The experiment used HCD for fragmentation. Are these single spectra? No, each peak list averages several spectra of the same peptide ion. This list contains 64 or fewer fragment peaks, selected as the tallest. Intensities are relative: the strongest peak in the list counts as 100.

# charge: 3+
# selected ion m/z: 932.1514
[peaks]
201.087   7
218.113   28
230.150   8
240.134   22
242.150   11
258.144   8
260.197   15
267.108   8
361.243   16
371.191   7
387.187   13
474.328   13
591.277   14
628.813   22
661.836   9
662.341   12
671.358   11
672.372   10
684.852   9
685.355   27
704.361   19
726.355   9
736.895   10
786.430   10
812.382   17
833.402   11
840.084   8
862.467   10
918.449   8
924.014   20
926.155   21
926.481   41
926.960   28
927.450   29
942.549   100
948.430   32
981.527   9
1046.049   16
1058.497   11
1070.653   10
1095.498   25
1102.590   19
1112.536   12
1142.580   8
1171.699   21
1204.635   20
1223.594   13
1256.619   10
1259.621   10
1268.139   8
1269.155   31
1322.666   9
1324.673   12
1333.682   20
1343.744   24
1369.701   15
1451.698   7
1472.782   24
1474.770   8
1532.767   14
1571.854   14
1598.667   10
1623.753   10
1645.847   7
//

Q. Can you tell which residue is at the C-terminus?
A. Lysine (K)

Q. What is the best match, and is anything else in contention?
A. KEEGFIEDFKVEGDTKPELELTLK
Confidence: 0.99

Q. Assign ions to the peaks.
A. 230.15 = a2, 240.13 = b2-H2O, 258.14 = b2, 260.20 = y2, 361.24 = y3, 387.19 = b3, 474.33 = y4, 591.28 = b5, 661.84 = b11^2+, 662.34 = b11^2+ isotope, 672.37 = y12^2+, 704.36 = b6, 726.36 = b12^2+, 736.90 = y13^2+, 786.43 = y14^2+, 812.38 = b14^2+, 833.40 = b7, 924.01 = y16^2+, 926.16 = p-H2O^3+, 926.48 = p-NH3^3+, 926.96 = b16^2+, 927.45 = b16^2+ isotope, 942.55 = y8, 948.43 = b8, 981.53 = y17^2+, 1046.05 = y18^2+, 1070.65 = y9, 1095.50 = b9, 1102.59 = y19^2+, 1171.70 = y10, 1204.64 = y21^2+, 1223.59 = b10, 1259.62 = b22-NH3^2+, 1268.14 = b22^2+, 1269.16 = y22^2+, 1322.67 = b11, 1324.67 = b23^2+, 1333.68 = y23^2+, 1343.74 = y12, 1451.70 = b12, 1472.78 = y13, 1571.85 = y14, 1623.75 = b14

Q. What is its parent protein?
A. Small ribosomal subunit protein uS8 (rpsH, P0A7W7), residues 41 to 64.

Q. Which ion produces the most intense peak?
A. The identity of the m/z 942.549 peak is y8: the last 8 residues (PELELTLK), charge 1+.